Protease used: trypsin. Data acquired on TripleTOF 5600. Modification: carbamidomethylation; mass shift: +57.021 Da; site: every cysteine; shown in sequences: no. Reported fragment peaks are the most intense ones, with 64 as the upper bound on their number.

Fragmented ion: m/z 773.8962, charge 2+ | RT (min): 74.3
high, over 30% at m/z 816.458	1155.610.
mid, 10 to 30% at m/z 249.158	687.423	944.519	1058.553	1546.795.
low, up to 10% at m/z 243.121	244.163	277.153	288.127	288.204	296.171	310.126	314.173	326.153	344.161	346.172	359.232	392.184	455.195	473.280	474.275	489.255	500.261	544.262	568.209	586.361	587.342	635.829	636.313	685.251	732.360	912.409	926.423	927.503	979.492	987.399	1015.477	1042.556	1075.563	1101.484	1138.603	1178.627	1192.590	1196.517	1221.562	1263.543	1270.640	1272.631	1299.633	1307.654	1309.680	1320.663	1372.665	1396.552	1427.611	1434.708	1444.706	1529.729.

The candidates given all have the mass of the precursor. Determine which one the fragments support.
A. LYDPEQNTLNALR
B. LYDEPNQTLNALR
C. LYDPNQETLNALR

The answer is LYDPNQETLNALR, option C.

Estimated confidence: firm, 99%
Ions assigned:
288.204 y2
473.280 y4
586.361 y5
687.423 y6
816.458 y7
944.519 y8
1058.553 y9
1155.610 y10
1270.640 y11
635.829 y11²⁺
277.153 b2
392.184 b3
1372.665 b12
927.503 y8-NH3
1138.603 y10-NH3
249.158 a2
1546.795 parent